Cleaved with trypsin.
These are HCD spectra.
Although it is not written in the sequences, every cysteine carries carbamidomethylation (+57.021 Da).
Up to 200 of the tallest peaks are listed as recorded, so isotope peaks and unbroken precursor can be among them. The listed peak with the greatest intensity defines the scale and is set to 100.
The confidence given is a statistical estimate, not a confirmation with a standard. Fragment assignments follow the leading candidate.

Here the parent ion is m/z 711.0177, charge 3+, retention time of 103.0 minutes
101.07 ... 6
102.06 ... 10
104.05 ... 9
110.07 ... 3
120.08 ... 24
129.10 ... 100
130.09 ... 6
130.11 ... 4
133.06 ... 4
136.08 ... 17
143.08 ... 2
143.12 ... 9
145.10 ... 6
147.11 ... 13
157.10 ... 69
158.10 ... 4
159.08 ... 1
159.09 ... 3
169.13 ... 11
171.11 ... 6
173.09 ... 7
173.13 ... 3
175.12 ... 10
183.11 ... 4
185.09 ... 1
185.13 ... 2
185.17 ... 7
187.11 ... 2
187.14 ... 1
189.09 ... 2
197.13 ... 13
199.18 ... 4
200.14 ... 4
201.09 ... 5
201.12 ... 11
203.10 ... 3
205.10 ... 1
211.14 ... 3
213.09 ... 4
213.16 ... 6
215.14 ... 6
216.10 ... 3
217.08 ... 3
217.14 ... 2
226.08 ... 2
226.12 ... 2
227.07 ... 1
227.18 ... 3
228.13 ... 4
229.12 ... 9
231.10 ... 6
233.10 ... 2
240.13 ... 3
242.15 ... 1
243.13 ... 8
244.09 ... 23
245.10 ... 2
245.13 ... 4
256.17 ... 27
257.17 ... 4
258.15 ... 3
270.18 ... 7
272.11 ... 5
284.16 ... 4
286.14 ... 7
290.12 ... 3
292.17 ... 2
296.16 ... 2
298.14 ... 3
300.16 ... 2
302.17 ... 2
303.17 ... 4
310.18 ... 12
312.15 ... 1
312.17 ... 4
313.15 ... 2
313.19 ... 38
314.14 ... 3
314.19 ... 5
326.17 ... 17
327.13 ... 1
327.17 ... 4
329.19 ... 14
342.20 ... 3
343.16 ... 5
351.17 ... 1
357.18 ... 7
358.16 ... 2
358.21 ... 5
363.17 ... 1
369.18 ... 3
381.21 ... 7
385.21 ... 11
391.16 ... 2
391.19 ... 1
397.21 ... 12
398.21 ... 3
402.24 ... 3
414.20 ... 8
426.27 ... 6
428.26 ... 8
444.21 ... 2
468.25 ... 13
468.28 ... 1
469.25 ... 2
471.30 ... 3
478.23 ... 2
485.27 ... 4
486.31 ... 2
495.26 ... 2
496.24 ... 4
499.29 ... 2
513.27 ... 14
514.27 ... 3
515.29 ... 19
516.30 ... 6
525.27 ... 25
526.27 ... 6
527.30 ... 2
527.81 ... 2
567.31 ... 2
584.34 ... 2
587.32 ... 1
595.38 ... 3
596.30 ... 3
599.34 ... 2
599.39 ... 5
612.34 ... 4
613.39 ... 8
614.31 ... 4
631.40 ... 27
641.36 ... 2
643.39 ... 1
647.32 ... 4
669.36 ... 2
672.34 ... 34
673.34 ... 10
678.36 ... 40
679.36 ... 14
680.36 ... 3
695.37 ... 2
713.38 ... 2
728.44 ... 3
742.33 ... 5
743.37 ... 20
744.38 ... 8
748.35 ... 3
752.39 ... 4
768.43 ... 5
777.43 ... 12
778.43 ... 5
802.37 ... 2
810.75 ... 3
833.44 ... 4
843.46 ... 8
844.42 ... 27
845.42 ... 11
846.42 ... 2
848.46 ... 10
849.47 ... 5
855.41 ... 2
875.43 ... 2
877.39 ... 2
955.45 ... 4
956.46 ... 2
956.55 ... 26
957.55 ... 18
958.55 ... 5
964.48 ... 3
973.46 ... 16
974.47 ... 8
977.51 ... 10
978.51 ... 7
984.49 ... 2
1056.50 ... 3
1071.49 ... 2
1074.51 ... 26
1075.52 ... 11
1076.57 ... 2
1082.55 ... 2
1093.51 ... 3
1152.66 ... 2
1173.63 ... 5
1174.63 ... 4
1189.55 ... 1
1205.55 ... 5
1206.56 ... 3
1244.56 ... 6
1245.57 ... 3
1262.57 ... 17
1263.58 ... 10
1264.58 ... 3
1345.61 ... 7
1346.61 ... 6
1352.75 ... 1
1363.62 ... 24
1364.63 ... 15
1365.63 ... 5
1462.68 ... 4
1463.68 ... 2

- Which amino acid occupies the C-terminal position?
  K, lysine.

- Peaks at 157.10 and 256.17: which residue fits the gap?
  With a residue mass of 99.07, valine (V) matches the gap of 99.07.

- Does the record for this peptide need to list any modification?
  Yes; carbamylation on the N-terminus.

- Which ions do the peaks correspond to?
  147.11 is y1; 310.18 is y2; 381.21 is y3; 468.25 is y4; 525.27 is y5; 672.34 is y6; 743.37 is y7; 844.42 is y8; 973.46 is y9; 1074.51 is y10; 1205.55 is y11; 1262.57 is y12; 1363.62 is y13; 1462.68 is y14; 157.10 is b1; 256.17 is b2; 313.19 is b3; 426.27 is b4; 669.36 is b6; 768.43 is b7; 130.09 is y1-NH3; 292.17 is y2-H2O; 414.20 is y8-NH3 2+; 955.45 is y9-H2O; 478.23 is y9-H2O 2+; 1056.50 is y10-H2O; 1244.56 is y12-H2O; 1345.61 is y13-H2O; 129.10 is a1; 143.12 is int. GL-CO; 159.08 is int. TG; 171.11 is int. GL; 173.13 is int. VT-CO; 183.11 is int. VT-H2O; 200.14 is int. QV-CO; 201.12 is int. VT; 203.10 is int. TE-CO; 205.10 is int. MT-CO; 213.09 is int. TE-H2O; 216.10 is int. GSA; 228.13 is int. QV; 229.12 is int. LD; 231.10 is int. TE; 233.10 is int. MT; 240.13 is int. VTG-H2O; 244.09 is int. DQ; 258.15 is int. VTG; 270.18 is int. VGL; 272.11 is int. TGM-H2O; 286.14 is int. GLD; 290.12 is int. TGM; 343.16 is int. DQV; 357.18 is int. LDQ; 363.17 is int. AFGS; 385.21 is int. VGLD; 391.16 is int. TGMT; 444.21 is int. DQVT; 101.07 is immonium Q; 102.06 is immonium E; 104.05 is immonium M; 120.08 is immonium F; 136.08 is immonium Y; 130.11 is a1 M+1; 158.10 is b1 M+1; 245.10 is int. DQ M+1; 257.17 is b2 M+1; 314.19 is b3 M+1; 469.25 is y4 M+1; 526.27 is y5 M+1; 673.34 is y6 M+1; 744.38 is y7 M+1; 845.42 is y8 M+1; 846.42 is y8 M+2; 974.47 is y9 M+1; 1075.52 is y10 M+1; 1206.56 is y11 M+1; 1245.57 is y12-H2O M+1; 1263.58 is y12 M+1; 1264.58 is y12 M+2; 1346.61 is y13-H2O M+1; 1364.63 is y13 M+1; 1365.63 is y13 M+2; 1463.68 is y14 M+1

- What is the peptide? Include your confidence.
  [+43.0058]-IVGLDQVTGMTETAFGSAYK
Assignment confidence: confident, 99%
Looks chimeric with: TAFDEAIAELDTLSEESYK, charge 3, m/z 711.34; its peaks: 173.09 is b2; 397.21 is y3; 742.33 is y6; 748.35 is b7; 855.41 is y7; 956.46 is y8